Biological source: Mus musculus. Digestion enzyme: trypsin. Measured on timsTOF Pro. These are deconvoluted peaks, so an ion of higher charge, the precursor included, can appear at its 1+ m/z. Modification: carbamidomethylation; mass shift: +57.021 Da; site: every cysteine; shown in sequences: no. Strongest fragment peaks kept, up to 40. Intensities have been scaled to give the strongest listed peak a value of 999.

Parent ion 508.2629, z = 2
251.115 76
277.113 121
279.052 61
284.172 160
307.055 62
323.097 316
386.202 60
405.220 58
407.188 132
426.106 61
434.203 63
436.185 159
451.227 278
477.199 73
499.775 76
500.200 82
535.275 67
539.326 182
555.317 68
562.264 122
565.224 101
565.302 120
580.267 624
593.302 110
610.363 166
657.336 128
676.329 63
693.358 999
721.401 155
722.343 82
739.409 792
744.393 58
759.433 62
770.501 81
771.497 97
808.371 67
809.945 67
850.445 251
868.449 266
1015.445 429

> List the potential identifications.
FEEALAAHK
How sure: 0.99

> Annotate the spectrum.
y7 at 739.41, y8 at 868.45, y8-H2O at 850.45, y5 at 539.33, y6 at 610.36, y2 at 284.17, y7-H2O at 721.40, b2 at 277.11, b4 at 477.20